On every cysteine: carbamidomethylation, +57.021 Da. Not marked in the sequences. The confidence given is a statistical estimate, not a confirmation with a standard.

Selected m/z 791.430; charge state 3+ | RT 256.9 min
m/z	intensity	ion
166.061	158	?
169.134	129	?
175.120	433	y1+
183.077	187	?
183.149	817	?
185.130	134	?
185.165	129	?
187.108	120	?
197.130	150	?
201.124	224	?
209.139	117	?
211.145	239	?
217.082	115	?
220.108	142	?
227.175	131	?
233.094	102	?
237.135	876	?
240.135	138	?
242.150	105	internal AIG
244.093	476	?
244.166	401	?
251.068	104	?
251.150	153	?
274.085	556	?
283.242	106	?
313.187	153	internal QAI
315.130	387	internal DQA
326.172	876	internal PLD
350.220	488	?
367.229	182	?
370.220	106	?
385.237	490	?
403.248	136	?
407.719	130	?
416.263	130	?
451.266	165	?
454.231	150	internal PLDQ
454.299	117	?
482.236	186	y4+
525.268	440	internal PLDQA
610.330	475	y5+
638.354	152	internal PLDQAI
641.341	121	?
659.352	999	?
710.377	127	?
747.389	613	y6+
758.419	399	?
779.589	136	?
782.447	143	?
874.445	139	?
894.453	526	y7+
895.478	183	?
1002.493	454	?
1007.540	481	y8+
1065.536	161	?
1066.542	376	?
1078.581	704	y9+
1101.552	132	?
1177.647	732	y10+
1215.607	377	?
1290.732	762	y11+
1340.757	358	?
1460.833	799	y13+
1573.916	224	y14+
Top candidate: [Carbamyl]-ACPLDQAIGLLVAIFHKYSGR
Assignment confidence: fairly high
Elemental formula: C107H170N30O29S
Theoretical neutral mass: 2371.2471 Da
Backbone bonds with an ion: 11 of 20
From protein: Protein S100-A6 (S100A6, P06703)
Location: 2-22
Residues whose order the peaks leave open: A1-A7, G9-L10, Y18-G20

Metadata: Sample from Homo sapiens. Sample details: material: colon mucosa biopsy (sigmoid); clinical group: ulcerative colitis (non-inflamed tissue); method: nanoLC C18, Q Exactive Plus, positive DDA, label-free. Digestion protease: trypsin. Fragmented by HCD.